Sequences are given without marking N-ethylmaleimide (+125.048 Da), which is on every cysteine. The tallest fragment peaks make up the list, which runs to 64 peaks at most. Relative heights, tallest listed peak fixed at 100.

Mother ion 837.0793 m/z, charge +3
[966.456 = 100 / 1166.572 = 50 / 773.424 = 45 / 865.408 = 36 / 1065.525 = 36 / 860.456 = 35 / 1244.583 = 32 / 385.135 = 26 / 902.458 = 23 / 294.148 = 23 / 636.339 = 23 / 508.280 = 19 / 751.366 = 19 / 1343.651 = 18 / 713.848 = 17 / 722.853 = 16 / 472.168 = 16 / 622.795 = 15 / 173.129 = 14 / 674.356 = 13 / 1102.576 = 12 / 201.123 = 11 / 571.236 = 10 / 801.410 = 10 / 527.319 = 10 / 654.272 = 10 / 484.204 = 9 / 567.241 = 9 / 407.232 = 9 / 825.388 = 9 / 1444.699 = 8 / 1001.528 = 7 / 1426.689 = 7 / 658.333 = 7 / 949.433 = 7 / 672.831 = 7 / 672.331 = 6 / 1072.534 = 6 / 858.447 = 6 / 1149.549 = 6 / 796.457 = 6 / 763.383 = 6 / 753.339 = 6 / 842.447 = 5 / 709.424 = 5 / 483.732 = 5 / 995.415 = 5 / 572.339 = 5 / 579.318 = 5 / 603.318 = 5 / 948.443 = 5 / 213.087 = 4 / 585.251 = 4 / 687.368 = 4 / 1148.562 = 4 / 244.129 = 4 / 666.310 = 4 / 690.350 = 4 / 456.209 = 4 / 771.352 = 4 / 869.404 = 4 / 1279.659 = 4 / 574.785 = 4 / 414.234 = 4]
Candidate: GLDKIM[Oxidation]VSPDGDVTVTNDGATIM[Oxidation]K (0.99)
Mods: oxidation on M6 and oxidation on M23 | Formula: C104H177N27O40S2 | Calculated monoisotopic mass: 2508.2088 Da | Error: +2.9 ppm | Share of listed intensity explained: 89% | Backbone bonds with an ion: 17 of 23 | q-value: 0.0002 | Neutral mass: 2508.216 Da | Residues the ladder does not order: G1-K4, P9-D10, G11-D12, M23-K24
Fragment matches: 294.148 [y2] | 407.232 [y3] | 508.280 [y4] | 579.318 [y5] | 636.339 [y6] | 751.366 [y7] | 865.408 [y8] | 966.456 [y9] | 483.732 [y9++] | 1065.525 [y10] | 1166.572 [y11] | 825.388 [y16++] | 414.234 [b4] | 527.319 [b5] | 674.356 [b6] | 773.424 [b7] | 860.456 [b8] | 1072.534 [b10] | 1244.583 [b12] | 622.795 [b12++] | 1343.651 [b13] | 672.331 [b13++] | 1444.699 [b14] | 722.853 [b14++] | 572.339 [y6-CH4SO] | 687.368 [y7-CH4SO] | 801.410 [y8-CH4SO] | 902.458 [y9-CH4SO] | 948.443 [y9-H2O] | 949.433 [y9-NH3] | 1001.528 [y10-CH4SO] | 1102.576 [y11-CH4SO] | 1148.562 [y11-H2O] | 1149.549 [y11-NH3] | 574.785 [y11-H2O++] | 709.424 [b7-CH4SO] | 796.457 [b8-CH4SO] | 842.447 [b8-H2O] | 1279.659 [b13-CH4SO] | 1426.689 [b14-H2O] | 713.848 [b14-H2O++] | 763.383 [b15-H2O++] | 173.129 [internal-VT-CO] | 201.123 [internal-VT] | 213.087 [internal-PD] | 244.129 [internal-DK] | 385.135 [internal-PDGD] | 484.204 [internal-PDGDV] | 585.251 [internal-PDGDVT] | 672.831 [b13++ iso1]

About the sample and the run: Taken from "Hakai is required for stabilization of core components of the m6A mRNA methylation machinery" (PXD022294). Sample species: Drosophila melanogaster. Experimental condition: strain: S2R+; material: cells; silac mix: Hakai knockdown (heavy) vs lacZ control knockdown (light), forward. Proteolysis was carried out with trypsin. The instrument was Q Exactive Plus, and the fragmentation method was HCD.